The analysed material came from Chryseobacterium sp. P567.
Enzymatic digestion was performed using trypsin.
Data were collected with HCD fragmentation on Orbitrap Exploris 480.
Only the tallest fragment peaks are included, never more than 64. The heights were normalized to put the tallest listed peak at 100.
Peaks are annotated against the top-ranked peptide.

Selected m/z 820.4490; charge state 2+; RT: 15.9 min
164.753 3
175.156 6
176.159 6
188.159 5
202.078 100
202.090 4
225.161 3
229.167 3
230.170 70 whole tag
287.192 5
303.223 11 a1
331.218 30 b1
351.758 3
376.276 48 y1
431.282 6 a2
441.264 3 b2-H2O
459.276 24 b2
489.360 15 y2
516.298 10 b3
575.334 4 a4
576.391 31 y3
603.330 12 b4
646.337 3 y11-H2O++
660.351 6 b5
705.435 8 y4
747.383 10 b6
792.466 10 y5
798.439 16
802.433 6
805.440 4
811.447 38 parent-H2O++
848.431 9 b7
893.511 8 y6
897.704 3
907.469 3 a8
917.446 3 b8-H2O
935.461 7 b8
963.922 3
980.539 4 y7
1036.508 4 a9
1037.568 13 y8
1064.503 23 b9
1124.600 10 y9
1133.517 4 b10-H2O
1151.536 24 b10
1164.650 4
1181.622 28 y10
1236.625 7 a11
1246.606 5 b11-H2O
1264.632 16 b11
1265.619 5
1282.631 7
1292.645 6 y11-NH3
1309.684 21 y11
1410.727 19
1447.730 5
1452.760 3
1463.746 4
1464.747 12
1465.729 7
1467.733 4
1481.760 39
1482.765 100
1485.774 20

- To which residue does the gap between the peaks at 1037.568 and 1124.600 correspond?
  Gap 87.032: serine (S), residue mass 87.032.

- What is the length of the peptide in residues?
  Peptide length = 12 residues.

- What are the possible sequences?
  [TMT6plex]-TQGSGSTSESIK[TMT6plex]
Conf.: 0.99

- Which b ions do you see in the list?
  b1, b2, b3, b4, b5, b6, b7, b8, b9, b10 and b11.

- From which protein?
  DNA mismatch repair protein MutS (mutS, A0A411DS10, Chryseobacterium indologenes), residues 800 to 811.

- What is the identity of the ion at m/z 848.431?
  m/z 848.431 = b7; the first 7 residues (TQGSGST), charge 1+.

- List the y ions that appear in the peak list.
  y1, y2, y3, y4, y5, y6, y7, y8, y9, y10 and y11.